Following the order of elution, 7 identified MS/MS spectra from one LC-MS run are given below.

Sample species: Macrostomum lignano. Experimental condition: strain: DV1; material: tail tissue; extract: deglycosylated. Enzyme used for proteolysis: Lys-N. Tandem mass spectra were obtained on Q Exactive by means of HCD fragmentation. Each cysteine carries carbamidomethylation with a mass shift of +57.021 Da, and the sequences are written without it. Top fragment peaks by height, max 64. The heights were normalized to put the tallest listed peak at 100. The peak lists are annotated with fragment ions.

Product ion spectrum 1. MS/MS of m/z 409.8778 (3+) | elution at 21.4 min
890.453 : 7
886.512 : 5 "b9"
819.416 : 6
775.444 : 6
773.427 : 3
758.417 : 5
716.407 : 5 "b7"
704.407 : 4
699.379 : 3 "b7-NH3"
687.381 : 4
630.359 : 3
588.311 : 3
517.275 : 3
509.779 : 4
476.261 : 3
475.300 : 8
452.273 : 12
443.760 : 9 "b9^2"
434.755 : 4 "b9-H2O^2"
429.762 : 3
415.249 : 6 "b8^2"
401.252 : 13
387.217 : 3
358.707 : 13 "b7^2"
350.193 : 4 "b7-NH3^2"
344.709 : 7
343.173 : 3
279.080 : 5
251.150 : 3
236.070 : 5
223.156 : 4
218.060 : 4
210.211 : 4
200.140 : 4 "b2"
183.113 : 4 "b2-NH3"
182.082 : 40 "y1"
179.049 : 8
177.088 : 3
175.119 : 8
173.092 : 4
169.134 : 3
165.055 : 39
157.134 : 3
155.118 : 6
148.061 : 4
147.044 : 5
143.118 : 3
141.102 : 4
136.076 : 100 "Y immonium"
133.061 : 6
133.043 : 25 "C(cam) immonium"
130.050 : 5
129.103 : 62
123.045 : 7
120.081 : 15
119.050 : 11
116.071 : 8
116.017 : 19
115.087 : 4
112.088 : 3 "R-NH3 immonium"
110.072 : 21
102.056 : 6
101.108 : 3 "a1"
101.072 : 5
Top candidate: KATSRTAIGCY (prob. 99%)
Matched intensity: 37% | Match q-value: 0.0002

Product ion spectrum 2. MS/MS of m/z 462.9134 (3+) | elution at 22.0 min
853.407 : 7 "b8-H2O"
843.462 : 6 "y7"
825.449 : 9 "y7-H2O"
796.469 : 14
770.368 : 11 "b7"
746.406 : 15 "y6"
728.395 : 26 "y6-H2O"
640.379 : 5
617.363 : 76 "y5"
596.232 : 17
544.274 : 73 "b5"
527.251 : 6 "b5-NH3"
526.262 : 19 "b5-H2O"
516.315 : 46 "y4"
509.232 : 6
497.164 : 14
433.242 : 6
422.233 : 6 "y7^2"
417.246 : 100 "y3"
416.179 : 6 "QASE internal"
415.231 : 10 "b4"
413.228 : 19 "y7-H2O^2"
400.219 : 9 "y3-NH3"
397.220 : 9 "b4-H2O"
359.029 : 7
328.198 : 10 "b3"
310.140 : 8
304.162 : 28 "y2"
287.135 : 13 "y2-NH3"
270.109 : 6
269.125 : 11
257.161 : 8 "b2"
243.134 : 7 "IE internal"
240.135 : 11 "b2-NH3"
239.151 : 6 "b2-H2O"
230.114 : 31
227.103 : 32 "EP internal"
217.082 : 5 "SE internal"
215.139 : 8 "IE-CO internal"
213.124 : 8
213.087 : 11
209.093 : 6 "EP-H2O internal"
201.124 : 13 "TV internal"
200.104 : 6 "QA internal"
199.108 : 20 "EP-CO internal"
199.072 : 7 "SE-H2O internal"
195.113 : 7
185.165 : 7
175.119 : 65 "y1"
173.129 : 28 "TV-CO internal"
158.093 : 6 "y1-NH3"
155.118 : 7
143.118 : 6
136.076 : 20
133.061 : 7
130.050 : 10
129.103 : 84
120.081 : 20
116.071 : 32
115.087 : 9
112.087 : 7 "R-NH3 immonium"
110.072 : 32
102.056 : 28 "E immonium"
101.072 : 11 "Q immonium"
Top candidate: KQASEPETVIER (prob. 99%)
Matched intensity: 67% | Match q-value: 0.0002

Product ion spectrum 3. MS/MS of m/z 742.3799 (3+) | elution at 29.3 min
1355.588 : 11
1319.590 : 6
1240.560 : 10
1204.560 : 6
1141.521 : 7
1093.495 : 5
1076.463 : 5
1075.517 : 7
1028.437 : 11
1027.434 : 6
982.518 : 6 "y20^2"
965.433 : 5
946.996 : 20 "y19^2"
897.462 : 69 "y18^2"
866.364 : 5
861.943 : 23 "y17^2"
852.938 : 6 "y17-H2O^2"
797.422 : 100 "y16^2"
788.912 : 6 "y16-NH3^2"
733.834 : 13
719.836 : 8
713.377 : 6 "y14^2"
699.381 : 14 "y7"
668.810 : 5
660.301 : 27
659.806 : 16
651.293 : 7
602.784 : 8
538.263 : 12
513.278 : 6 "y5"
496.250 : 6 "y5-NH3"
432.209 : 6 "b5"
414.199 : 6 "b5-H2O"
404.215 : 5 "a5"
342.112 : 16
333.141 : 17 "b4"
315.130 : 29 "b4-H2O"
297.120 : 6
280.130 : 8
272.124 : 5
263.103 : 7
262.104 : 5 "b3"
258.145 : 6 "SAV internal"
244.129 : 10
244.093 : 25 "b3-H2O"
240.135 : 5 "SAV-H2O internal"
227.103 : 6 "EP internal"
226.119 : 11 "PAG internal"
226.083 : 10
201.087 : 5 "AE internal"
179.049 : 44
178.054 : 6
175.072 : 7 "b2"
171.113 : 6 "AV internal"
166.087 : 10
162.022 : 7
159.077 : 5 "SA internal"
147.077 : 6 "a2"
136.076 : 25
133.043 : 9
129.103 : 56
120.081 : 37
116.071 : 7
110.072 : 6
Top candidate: SSSAVAEPAGPSIRTDSVPGPRS (prob. 90%)
Matched intensity: 48% | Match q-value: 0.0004

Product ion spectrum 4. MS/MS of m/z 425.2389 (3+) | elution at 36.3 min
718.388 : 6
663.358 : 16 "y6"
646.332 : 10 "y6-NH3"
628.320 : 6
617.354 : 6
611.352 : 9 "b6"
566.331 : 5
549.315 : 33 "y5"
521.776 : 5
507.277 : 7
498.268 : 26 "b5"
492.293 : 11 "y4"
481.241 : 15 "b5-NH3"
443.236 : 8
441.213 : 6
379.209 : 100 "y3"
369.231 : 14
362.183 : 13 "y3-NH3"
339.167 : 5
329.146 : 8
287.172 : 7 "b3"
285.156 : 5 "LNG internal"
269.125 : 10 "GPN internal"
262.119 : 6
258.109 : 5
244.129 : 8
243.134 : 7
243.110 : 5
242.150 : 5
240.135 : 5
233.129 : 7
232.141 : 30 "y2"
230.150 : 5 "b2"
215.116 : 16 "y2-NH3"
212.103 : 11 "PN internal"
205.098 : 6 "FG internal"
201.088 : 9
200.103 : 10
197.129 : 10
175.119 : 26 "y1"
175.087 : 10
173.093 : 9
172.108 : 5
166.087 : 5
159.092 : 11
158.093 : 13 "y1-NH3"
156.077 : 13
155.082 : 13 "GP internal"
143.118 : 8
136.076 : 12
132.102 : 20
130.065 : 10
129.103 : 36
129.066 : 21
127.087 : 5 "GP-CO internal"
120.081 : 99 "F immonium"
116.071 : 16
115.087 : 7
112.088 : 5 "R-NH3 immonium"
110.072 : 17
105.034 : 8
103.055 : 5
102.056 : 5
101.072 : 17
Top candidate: KTGPNLNGLFGR (prob. 99%)
Matched intensity: 55% | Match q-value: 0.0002

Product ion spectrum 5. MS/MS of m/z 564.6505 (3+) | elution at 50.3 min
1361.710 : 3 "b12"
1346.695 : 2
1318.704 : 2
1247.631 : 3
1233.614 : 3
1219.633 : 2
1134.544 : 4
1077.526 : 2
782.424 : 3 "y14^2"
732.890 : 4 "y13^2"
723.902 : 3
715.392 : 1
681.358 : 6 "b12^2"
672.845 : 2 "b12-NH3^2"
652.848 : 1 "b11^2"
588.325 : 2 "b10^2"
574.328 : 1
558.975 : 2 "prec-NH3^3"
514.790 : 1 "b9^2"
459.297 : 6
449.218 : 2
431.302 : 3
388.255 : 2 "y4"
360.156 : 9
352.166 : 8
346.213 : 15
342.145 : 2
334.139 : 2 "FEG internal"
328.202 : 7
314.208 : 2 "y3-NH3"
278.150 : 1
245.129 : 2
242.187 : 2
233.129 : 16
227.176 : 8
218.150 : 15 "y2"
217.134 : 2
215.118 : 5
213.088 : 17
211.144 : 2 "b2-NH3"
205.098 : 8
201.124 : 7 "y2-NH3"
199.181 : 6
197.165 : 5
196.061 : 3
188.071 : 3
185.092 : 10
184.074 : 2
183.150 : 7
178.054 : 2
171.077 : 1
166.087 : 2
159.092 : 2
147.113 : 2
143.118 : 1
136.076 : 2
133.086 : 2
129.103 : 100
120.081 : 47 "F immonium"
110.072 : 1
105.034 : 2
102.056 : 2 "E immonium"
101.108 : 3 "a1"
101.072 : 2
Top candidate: KVDDTIRSLFEGLKA (prob. 99%)
Matched intensity: 26% | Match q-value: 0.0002

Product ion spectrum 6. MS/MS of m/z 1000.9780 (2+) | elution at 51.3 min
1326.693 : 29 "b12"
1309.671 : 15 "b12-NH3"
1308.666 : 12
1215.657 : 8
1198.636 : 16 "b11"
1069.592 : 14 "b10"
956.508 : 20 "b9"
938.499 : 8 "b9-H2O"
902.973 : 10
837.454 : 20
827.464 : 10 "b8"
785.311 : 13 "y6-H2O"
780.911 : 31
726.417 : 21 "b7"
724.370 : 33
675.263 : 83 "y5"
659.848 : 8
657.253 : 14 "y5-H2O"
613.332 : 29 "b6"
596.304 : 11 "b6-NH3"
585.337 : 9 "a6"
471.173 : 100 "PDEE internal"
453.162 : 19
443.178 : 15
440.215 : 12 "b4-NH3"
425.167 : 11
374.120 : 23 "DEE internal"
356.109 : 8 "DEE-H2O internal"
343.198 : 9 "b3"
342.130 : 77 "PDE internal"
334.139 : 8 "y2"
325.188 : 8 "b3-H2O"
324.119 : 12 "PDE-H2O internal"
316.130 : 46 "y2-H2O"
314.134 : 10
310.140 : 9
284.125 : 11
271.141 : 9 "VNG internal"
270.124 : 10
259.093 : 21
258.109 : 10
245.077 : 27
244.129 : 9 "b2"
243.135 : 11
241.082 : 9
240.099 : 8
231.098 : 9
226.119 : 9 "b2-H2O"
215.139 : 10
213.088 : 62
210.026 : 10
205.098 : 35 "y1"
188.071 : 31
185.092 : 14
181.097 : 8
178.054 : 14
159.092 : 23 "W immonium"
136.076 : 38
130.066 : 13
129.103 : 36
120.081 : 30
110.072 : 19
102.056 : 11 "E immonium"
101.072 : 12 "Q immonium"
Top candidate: KDVNGVLTELEQPDEEW (prob. 99%)
Matched intensity: 54% | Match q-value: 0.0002

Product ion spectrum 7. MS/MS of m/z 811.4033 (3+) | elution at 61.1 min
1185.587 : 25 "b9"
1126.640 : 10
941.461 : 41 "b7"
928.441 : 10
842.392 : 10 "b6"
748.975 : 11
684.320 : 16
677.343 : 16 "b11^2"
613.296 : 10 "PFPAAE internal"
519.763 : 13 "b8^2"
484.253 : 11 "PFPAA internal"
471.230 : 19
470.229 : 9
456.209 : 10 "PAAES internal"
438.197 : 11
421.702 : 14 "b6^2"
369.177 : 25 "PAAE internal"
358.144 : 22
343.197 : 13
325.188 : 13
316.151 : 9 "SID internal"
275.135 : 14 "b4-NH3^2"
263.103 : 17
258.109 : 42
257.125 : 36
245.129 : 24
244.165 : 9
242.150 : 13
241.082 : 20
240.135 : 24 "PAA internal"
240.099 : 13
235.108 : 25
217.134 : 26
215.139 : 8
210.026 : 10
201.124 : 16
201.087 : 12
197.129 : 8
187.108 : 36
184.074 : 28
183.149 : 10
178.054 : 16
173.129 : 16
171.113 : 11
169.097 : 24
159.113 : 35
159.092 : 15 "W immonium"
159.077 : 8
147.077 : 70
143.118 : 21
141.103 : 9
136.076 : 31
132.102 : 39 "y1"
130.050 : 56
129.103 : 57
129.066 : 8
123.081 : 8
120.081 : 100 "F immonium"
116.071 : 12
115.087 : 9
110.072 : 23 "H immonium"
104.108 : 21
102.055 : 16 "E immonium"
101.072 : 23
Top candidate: KWHNEFVPFPAAESIDFDGIL (prob. 90%)
Matched intensity: 31% | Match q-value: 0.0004